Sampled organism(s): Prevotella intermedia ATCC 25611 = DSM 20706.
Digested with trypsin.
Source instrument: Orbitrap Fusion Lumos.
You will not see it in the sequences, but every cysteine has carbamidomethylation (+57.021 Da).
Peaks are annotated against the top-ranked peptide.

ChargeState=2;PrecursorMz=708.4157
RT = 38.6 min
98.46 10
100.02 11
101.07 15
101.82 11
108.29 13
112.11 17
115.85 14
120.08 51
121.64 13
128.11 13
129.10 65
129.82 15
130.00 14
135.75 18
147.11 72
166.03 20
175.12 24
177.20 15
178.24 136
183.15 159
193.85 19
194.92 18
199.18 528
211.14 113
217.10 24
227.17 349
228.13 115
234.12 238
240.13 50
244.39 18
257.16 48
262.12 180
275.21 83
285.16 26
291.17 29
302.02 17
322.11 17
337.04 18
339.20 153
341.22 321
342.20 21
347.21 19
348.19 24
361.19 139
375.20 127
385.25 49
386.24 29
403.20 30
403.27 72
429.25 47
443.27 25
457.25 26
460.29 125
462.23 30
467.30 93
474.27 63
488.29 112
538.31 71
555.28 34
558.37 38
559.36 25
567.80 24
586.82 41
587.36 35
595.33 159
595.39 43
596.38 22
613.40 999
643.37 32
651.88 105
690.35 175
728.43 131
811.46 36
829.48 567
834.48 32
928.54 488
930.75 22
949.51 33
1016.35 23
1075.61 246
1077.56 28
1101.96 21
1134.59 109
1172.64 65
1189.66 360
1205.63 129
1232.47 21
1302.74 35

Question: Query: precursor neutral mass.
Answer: The calculation (m/z − 1.00728) × 2 returns 1414.817 Da.

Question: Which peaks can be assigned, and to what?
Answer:
147.11	y(1) +K
275.21	y(2) +K
403.27	y(3) +Q
613.40	y(5) +PL
728.43	y(6) +D
829.48	y(7) +T
928.54	y(8) +V
1075.61	y(9) +F
538.31	y(9)^2
1189.66	y(10) +N
595.33	y(10)^2
1302.74	y(11) +L
651.88	y(11)^2
227.17	b(2) +IL
341.22	b(3) +N
488.29	b(4) +F
587.36	b(5) +V
129.10	y(1)-18
385.25	y(3)-18
386.24	y(3)-17
596.38	y(5)-17
811.46	y(7)-18
1172.64	y(10)-17
586.82	y(10)-17^2
643.37	y(11)-17^2
199.18	a(2)
460.29	a(4)
559.36	a(5)
183.15	int PL-28
211.14	int PL
228.13	int LN
234.12	int NF-28
257.16	int QK
262.12	int NF
339.20	int PLQ
348.19	int FVT
361.19	int NFV
375.20	int LNF
462.23	int NFVT
467.30	int PLQK
474.27	int LNFV
101.07	imm Q
120.08	imm F

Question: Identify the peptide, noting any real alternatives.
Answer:
1. ILNFVTDPLQKK | high, 99%

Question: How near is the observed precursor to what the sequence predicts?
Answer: By calculation the m/z is 708.4165, which means an error of -1.1 ppm.